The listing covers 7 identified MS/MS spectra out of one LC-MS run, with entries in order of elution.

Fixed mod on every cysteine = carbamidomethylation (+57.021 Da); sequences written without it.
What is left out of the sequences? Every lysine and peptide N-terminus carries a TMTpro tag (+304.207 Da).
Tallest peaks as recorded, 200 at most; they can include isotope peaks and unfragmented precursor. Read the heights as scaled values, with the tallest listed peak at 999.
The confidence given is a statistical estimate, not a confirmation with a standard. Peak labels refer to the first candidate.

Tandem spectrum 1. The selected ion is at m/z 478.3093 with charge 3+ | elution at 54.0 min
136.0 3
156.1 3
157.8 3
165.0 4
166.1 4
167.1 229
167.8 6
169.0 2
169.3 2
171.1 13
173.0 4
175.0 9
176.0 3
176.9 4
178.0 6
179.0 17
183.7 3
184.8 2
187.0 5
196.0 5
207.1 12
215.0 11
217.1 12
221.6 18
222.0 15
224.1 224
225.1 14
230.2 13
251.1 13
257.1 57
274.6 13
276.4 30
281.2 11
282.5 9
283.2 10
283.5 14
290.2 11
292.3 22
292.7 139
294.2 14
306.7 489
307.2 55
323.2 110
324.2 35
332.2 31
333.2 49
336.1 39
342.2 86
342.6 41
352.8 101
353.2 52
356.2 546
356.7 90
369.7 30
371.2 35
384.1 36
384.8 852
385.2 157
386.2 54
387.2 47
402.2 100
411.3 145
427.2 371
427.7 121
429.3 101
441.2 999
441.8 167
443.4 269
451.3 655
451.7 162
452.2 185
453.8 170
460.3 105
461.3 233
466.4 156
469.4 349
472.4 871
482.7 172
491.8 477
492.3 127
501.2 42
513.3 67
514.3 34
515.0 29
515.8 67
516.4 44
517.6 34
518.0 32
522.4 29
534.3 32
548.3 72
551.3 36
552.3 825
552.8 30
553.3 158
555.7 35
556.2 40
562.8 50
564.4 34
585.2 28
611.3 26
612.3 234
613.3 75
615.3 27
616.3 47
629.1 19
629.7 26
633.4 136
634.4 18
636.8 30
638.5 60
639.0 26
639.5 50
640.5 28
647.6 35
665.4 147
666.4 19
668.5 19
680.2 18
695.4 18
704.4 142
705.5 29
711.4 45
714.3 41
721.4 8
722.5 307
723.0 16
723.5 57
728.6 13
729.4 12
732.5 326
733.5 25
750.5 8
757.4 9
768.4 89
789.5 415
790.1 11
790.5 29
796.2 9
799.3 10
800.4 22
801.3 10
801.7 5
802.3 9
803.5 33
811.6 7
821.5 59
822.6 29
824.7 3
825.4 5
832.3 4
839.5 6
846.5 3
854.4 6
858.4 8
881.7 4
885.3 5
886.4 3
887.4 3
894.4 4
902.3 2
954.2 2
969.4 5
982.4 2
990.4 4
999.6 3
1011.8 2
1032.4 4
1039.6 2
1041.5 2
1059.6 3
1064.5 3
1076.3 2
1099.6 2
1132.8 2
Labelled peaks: y1 +K at 451.3, y2 +T at 552.3, y3 +L at 665.4, y3++ at 333.2, y4 +G at 722.5, y5 +V at 821.5, y5++ at 411.3, y6++ +V at 461.3, b2 +HA at 513.3, b3 +V at 612.3, b3++ at 306.7, b4 +V at 711.4, b4++ at 356.2, b5 +G at 768.4, b5++ at 384.8, b6++ +L at 441.2, b7++ +T at 491.8, y2-H2O at 534.3, y4-H2O at 704.4, y4-H2O++ at 352.8, y5-H2O at 803.5, y5-H2O++ at 402.2, b7-H2O++ at 482.7, p-H2O+++ at 472.4, b3 M+1 at 613.3, y3 M+1 at 666.4, y4-H2O M+1 at 705.5, y5 M+1 at 822.6
First choice: HAVVGLTK (almost certain, 99%)

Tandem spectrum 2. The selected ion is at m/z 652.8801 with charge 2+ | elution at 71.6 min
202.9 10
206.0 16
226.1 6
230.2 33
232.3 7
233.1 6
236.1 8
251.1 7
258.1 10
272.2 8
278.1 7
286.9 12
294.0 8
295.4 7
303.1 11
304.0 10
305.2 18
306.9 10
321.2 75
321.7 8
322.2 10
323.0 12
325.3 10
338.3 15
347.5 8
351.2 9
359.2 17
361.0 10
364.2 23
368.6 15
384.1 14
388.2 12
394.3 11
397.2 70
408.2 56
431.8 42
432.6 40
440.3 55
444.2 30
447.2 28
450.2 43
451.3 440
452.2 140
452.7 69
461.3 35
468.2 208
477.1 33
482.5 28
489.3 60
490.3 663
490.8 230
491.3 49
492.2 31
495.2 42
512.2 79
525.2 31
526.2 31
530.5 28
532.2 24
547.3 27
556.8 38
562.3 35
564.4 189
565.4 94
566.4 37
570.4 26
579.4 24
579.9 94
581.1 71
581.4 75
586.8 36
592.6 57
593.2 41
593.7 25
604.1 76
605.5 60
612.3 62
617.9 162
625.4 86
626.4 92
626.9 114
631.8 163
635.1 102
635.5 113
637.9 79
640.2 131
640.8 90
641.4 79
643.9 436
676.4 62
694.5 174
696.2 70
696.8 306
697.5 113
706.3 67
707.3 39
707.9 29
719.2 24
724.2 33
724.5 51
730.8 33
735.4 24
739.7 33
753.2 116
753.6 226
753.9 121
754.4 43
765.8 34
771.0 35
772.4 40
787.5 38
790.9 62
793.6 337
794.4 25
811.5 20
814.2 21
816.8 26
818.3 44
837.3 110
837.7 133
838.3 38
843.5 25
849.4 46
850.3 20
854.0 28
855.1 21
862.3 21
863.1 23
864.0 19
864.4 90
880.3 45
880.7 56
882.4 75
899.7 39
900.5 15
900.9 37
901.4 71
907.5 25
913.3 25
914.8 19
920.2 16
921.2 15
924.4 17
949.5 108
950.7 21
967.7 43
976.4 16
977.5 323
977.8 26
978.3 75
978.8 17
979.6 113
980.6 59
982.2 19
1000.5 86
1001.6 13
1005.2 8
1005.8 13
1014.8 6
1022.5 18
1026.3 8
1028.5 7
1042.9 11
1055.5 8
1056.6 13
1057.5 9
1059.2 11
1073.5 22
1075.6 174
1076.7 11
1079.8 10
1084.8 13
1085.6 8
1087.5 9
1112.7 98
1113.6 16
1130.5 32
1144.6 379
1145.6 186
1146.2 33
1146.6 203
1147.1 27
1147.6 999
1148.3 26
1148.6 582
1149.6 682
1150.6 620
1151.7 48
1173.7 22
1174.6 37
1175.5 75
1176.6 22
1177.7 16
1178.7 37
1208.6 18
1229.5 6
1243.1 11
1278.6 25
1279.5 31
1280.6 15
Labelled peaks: y7 at 837.7, b1 +Y at 468.2, b2 +L at 581.4, b3 +L at 694.5, b4 +V at 793.6, b6 +SS at 967.7, b3-H2O at 676.4, b6-H2O at 949.5, b7-H2O at 1112.7, a1 at 440.3, p-H2O++ at 643.9, b4 M+1 at 794.4, b7-H2O M+1 at 1113.6
First choice: YLLVSSYR (highly likely, 90%)

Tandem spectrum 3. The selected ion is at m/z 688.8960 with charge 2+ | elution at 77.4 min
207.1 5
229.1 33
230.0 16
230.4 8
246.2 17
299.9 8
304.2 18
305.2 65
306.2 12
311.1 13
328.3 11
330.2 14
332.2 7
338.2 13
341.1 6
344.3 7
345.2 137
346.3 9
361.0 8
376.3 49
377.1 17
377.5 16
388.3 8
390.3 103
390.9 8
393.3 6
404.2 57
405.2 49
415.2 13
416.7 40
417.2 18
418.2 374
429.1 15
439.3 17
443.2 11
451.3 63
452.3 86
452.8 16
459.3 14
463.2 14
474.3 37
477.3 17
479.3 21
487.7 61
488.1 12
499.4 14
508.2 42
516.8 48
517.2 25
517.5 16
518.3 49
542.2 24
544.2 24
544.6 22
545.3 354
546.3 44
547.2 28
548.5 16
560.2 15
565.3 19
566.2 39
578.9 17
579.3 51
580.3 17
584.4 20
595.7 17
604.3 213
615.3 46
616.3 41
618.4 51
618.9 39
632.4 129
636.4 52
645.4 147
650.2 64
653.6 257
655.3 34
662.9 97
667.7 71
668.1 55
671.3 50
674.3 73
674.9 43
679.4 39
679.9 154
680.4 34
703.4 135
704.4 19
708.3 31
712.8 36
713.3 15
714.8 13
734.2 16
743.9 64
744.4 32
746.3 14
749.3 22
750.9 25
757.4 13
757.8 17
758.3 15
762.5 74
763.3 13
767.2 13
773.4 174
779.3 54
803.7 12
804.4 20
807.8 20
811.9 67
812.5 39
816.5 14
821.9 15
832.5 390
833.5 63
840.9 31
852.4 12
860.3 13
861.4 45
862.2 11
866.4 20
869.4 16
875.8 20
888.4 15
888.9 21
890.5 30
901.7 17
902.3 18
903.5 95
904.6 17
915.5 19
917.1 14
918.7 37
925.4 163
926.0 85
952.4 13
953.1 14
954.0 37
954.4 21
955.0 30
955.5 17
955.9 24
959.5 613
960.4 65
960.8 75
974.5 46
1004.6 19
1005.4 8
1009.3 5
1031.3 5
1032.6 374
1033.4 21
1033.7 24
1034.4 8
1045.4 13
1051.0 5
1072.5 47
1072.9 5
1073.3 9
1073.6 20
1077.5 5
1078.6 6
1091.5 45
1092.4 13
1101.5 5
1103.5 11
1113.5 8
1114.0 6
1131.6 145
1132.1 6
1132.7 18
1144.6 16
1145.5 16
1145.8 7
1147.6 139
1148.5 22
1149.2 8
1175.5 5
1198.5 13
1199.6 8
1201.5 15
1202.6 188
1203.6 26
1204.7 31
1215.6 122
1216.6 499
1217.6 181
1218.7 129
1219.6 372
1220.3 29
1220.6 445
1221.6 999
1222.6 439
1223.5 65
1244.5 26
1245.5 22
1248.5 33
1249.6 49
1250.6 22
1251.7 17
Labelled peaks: y3 +VAR at 345.2, y4 +E at 474.3, y5 +A at 545.3, y6 +E at 674.3, y7 +V at 773.4, y8 +W at 959.5, b1 +L at 418.2, b2 +W at 604.3, b3 +V at 703.4, b4 +E at 832.5, b5 +A at 903.5, b6 +E at 1032.6, b7 +V at 1131.6, b8 +A at 1202.6, a1 at 390.3, p-H2O++ at 679.9, y5 M+1 at 546.3, b3 M+1 at 704.4, b4 M+1 at 833.5, b5 M+1 at 904.6, y8 M+1 at 960.4, b6 M+1 at 1033.4, b8 M+1 at 1203.6
First choice: LWVEAEVAR (almost certain, 99%)

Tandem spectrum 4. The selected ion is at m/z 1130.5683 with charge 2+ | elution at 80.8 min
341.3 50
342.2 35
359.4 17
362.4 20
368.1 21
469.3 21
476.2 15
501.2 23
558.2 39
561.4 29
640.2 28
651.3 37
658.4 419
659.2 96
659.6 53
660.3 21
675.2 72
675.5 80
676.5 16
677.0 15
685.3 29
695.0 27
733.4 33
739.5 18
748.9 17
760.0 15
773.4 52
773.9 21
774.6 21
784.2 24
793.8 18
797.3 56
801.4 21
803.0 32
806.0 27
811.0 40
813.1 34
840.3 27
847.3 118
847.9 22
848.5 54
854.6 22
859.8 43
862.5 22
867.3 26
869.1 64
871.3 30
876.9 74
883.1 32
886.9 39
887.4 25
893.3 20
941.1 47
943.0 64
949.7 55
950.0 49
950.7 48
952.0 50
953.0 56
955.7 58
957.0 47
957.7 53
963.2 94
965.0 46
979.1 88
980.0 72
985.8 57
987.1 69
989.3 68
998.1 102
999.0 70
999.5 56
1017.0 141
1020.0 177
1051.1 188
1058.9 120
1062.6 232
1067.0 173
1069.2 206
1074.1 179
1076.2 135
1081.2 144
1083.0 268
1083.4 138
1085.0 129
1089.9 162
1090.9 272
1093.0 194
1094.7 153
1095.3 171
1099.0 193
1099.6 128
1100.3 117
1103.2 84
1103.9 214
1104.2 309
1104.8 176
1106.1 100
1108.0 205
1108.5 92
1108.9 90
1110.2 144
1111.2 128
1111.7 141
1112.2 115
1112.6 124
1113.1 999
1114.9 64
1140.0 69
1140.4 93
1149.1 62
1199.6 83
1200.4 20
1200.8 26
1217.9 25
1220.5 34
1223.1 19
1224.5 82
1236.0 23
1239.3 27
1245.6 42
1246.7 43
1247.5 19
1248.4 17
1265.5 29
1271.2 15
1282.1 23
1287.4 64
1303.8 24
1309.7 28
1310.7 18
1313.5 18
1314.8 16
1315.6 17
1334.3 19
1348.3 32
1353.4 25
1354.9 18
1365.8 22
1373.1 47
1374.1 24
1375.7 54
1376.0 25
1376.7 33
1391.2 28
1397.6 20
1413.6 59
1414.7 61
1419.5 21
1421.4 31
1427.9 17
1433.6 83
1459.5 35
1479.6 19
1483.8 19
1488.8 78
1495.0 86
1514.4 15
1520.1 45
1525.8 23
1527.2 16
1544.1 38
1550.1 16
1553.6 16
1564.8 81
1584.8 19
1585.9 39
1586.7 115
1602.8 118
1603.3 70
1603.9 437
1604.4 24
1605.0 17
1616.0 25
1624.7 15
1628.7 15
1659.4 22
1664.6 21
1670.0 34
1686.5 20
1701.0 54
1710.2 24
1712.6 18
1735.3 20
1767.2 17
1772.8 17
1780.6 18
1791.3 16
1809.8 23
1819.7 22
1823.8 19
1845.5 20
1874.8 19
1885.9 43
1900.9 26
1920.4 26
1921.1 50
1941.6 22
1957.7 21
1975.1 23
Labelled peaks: y5 at 561.4, y6 +P at 658.4, y7 +D at 773.4, y11 at 1199.6, y13 +VD at 1413.6, b4 at 675.5, b6 +GD at 847.3, b10 at 1245.6, b13 +EID at 1602.8, y6 M+1 at 659.2, b4 M+1 at 676.5, y13 M+1 at 1414.7
First choice: ALADGDVDLAEIDPAEADR (highly likely, 90%)

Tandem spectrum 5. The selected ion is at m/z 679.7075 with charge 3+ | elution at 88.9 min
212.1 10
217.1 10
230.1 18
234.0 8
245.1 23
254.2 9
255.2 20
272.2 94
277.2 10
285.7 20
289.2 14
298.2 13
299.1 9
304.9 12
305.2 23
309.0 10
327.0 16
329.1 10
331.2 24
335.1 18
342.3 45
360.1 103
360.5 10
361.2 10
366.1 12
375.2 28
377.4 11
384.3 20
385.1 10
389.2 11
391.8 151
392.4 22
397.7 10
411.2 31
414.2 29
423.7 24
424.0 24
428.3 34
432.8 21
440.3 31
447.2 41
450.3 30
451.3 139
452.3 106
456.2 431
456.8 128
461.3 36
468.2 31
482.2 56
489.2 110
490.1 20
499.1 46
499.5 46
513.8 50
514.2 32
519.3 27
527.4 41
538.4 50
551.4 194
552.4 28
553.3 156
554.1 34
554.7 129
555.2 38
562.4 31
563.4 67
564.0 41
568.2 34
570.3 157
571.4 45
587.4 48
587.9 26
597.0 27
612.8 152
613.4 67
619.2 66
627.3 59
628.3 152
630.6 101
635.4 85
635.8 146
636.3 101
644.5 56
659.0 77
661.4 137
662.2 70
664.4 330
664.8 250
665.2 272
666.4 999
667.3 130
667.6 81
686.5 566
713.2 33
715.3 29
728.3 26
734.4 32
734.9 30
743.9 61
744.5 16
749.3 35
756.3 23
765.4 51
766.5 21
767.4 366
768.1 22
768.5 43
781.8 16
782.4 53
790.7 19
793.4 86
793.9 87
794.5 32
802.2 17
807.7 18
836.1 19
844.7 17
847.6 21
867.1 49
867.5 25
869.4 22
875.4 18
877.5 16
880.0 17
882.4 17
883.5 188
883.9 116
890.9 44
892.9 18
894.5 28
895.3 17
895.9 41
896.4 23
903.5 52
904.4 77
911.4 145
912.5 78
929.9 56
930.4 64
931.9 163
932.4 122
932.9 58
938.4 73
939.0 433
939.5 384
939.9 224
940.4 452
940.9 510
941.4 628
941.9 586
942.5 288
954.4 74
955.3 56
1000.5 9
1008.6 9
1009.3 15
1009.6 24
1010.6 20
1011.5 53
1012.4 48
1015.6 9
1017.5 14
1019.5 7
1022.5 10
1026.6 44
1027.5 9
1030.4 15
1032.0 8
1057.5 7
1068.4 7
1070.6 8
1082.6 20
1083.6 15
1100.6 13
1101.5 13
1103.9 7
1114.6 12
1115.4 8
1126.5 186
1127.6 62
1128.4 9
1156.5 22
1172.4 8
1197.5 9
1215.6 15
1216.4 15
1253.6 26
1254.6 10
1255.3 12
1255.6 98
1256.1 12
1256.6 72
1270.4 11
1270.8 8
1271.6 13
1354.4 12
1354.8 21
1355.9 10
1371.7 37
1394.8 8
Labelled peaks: y2 +PR at 272.2, y3 +R at 428.3, y5 +AA at 570.3, y7 +VL at 782.4, y7++ at 391.8, y8 +E at 911.4, y8++ at 456.2, y9 +D at 1026.6, y9++ at 513.8, y10++ +F at 587.4, y11++ +P at 635.8, y12 +T at 1371.7, y12++ at 686.5, y13++ +D at 743.9, y14++ +V at 793.9, b2 +FV at 551.4, b3 +D at 666.4, b4 +T at 767.4, b6 +PF at 1011.5, b7 +D at 1126.5, b8 +E at 1255.6, b8++ at 628.3, b13++ at 883.5, b14++ +P at 931.9, y3-NH3 at 411.2, y5-NH3 at 553.3, b7-H2O++ at 554.7, y5-NH3 M+1 at 554.1, y5 M+1 at 571.4, b3 M+1 at 667.3, y8 M+1 at 912.5, y9 M+1 at 1027.5, b7 M+1 at 1127.6
First choice: FVDTPFDEVLAARPR (almost certain, 99%)

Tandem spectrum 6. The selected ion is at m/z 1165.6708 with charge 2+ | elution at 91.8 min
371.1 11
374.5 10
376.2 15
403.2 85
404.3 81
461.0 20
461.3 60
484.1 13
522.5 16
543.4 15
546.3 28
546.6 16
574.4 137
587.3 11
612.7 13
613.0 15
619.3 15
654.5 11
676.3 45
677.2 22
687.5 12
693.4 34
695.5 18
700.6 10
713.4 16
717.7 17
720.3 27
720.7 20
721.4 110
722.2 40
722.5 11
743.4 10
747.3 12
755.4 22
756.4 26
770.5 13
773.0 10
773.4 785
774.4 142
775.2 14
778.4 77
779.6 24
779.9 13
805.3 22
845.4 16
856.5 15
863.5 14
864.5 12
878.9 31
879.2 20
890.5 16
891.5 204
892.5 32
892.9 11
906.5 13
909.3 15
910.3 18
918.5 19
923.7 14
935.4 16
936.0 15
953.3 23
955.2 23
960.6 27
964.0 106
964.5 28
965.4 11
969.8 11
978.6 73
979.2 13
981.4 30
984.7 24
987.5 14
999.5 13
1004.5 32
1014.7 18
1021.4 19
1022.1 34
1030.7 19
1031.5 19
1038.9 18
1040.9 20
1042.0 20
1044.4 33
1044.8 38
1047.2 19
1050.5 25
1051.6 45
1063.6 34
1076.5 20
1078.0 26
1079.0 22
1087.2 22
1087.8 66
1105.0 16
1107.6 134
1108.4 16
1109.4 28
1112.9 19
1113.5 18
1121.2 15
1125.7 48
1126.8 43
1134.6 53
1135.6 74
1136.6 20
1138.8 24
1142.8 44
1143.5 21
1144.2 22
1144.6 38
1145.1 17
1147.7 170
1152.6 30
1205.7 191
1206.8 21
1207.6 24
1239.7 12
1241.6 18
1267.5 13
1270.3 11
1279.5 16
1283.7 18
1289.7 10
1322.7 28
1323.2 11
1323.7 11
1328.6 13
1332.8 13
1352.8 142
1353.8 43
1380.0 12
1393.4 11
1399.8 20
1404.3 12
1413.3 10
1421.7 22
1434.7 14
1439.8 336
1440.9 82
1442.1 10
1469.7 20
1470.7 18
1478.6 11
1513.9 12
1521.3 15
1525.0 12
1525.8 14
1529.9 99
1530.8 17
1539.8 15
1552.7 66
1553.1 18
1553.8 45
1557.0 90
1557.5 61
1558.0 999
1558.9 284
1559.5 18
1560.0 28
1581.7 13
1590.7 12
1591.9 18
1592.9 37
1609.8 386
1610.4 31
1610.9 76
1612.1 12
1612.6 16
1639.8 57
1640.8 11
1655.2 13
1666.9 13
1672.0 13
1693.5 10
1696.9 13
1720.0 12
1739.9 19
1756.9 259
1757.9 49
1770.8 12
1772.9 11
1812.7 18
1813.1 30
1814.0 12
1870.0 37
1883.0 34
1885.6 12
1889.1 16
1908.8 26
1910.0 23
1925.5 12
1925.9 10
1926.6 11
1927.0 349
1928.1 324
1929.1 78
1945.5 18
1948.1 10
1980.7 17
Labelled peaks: y3 +DLR at 403.2, y6 +GTD at 676.3, y7 +P at 773.4, y8 +K at 1205.7, y9 +F at 1352.8, y10 +S at 1439.8, y12 +GL at 1609.8, y13 +F at 1756.9, y14 +L at 1870.0, y15 +G at 1927.0, y15++ at 964.0, b1 +V at 404.3, b2 +G at 461.3, b3 +L at 574.4, b4 +F at 721.4, b5 +G at 778.4, b6 +L at 891.5, b7 +S at 978.6, b8 +F at 1125.7, b9 +K at 1558.0, b12 +PGT at 1813.1, y7-H2O at 755.4, y7-NH3 at 756.4, y10-H2O at 1421.7, y12-NH3 at 1592.9, b7-H2O at 960.6, b8-H2O at 1107.6, a3 at 546.3, a4 at 693.4, a9 at 1529.9, y6 M+1 at 677.2, y7 M+1 at 774.4, b5 M+1 at 779.6, b6 M+1 at 892.5, b8 M+1 at 1126.8, y8 M+1 at 1206.8, y9 M+1 at 1353.8, y10 M+1 at 1440.9, b9 M+1 at 1558.9, y13 M+1 at 1757.9, b12 M+1 at 1814.0
First choice: VGLFGLSFKPGTDDLR (almost certain, 99%)

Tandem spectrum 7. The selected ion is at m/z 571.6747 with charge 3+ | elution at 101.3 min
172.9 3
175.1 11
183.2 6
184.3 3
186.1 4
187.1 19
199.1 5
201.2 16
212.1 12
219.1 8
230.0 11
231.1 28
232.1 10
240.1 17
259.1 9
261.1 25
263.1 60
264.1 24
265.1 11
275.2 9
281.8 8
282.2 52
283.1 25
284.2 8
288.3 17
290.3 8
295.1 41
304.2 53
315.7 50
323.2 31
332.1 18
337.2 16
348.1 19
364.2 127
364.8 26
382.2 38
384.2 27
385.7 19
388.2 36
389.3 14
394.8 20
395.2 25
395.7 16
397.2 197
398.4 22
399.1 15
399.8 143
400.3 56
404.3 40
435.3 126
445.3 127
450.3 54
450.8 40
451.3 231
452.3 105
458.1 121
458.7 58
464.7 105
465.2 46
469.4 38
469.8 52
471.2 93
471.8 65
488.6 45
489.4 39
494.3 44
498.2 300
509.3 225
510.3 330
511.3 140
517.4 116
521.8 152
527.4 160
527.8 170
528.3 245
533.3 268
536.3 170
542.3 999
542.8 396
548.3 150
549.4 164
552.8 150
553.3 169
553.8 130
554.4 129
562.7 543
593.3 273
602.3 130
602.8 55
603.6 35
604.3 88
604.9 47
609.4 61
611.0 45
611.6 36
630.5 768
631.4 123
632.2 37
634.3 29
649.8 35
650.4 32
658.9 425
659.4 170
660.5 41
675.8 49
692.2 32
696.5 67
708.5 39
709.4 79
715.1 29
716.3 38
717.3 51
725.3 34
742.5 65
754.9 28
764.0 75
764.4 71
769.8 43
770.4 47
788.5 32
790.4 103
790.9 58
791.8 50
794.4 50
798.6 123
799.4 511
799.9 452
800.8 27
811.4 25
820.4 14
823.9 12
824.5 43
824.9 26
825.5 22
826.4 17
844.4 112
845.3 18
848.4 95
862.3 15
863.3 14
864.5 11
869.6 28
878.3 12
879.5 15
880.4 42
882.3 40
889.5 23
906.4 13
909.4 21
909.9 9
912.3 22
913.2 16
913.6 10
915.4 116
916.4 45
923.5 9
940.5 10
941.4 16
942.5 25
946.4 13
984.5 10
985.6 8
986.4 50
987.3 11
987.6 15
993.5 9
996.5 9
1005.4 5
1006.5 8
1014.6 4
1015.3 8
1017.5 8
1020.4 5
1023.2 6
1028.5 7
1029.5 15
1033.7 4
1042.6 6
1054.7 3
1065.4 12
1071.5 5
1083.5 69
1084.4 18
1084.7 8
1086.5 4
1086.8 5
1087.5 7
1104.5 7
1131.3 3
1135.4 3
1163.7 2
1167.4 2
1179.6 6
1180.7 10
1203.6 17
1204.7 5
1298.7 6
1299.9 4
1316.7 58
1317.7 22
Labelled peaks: y4 at 397.2, y5 +L at 510.3, y6 +V at 609.4, y7 +S at 696.5, y9 +GA at 824.5, b4 at 717.3, b5 +A at 788.5, b6 +T at 889.5, b6++ at 445.3, b8++ +GA at 509.3, b9++ +S at 553.3, b11 +VL at 1316.7, b11++ at 658.9, b14++ +PLA at 799.4, b2-H2O at 471.2, b5-H2O at 770.4, b7-H2O++ at 464.7, b10-H2O++ at 593.3, b14-H2O++ at 790.4, b3 or b10++ at 602.3, y4 M+1 at 398.4, y5 M+1 at 511.3, b11 M+1 at 1317.7
First choice: LALDATGASVLPLAP (highly likely, 90%)

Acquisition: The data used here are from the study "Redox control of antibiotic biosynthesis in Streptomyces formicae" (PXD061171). Species sampled: Streptomyces formicae. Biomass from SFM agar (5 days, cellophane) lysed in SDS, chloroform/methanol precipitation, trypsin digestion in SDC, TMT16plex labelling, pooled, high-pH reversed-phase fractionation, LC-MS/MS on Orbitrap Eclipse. Experimental condition: material: whole-cell biomass; medium: SFM agar; time: 5 days growth. Peptides were generated by digestion with trypsin. Tandem mass spectra were obtained on Orbitrap Eclipse by means of CID fragmentation. Fragments were measured at unit resolution, so match them within 0.5 m/z.